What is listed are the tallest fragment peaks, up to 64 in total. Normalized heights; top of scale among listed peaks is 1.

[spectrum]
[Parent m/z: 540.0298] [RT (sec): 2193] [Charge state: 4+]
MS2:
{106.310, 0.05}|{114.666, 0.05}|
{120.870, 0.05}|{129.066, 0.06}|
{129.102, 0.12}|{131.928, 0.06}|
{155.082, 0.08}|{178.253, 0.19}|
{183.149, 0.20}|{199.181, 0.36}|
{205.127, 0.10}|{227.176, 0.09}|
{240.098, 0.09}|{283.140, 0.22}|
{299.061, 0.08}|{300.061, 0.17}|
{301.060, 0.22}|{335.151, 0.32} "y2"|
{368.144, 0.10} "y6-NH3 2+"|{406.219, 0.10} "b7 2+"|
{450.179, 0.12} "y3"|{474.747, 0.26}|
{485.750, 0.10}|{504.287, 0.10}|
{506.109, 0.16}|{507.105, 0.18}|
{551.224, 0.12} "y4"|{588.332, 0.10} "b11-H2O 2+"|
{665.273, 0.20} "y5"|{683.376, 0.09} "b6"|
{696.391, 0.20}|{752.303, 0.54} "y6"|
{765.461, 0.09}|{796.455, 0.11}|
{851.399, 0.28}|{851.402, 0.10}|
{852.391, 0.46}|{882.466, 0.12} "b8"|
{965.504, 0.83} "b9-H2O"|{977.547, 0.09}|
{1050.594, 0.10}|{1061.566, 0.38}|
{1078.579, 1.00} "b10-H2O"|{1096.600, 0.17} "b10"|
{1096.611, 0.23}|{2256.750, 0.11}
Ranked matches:
- TPDKLQQATLPIVSNTDC[Carbamidomethyl]R (99%)
PTMs: carbamidomethylation on C18
Theoretical neutral mass: 2156.0896 Da
Precursor error: +0.2 ppm
Cleavages seen: 9 of 18
Residues the ladder does not order: T1-Q6, T9-L10, P11-V13, C18-R19

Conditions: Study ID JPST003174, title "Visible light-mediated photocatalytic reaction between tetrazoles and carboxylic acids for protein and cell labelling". Digestion: trypsin. Fragmentation was done with HCD.